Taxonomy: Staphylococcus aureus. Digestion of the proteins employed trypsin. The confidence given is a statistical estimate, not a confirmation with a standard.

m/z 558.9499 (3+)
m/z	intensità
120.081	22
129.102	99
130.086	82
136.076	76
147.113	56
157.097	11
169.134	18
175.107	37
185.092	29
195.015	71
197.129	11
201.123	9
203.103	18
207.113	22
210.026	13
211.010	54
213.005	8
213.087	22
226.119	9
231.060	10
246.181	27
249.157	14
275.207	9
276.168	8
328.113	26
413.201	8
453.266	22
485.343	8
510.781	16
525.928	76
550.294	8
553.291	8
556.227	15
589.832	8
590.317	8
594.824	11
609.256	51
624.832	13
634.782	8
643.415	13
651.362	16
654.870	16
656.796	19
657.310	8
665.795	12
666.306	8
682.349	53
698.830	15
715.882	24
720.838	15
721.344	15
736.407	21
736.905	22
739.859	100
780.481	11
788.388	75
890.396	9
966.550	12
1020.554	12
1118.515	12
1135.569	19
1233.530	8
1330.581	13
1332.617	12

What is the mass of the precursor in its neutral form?
The expression (m/z − 1.00728) × 3 evaluates to 1673.828 Da.

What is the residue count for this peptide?
A total of 14 residues.

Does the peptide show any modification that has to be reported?
Negative.

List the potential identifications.
1) VPDDLDDFNREIVK, very strong, 99%

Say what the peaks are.
120.08 imm F, 129.10 y1-H2O, 130.09 y1-NH3, 147.11 y1, 169.13 a2, 197.13 b2, 246.18 y2, 328.11 int(PDD), 453.27 y7++, 510.78 y8++, 525.93 y13+++, 556.23 int(PDDLD), 624.83 y10++, 682.35 y11++, 739.86 y12++, 788.39 y13++, 1020.55 y8, 1135.57 y9